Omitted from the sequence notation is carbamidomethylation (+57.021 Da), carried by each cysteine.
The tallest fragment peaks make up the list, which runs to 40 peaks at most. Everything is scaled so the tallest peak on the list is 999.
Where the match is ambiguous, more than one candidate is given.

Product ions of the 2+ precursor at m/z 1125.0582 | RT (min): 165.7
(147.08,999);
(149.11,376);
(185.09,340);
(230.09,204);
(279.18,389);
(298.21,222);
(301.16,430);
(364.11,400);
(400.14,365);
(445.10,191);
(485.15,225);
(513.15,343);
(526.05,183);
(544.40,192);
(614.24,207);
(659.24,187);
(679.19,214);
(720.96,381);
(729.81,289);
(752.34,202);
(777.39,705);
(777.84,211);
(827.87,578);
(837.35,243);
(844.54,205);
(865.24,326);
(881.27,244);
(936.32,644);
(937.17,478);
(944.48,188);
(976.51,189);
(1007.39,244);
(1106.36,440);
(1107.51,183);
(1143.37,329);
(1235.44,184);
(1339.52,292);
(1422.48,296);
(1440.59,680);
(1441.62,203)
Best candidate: FDTLCDLYDTLTITQAVIF [probable, 90%]
Calculated monoisotopic mass: 2248.0973 Da
Precursor mass error: +2.0 ppm
Precursor neutral mass: 2248.102 Da
Order taken from the database: F1-T3, L4-D6, Y8-D9, T10-V17, I18-F19
Annotated peaks:
y2	279.18
b3	364.11
b6	752.34
a7	837.35
b7	865.24
y10	1106.36
y10 13C	1107.51
b9	1143.37
b11-H2O	1339.52
b12-H2O	1440.59
b12-H2O 13C	1441.62

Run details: Origin (species): Mus musculus. Proteins were subjected to digestion with trypsin. For these measurements the instrument was Orbitrap Fusion Lumos and fragmentation was done by HCD. Low-resolution MS/MS; allow 0.5 m/z on fragment masses.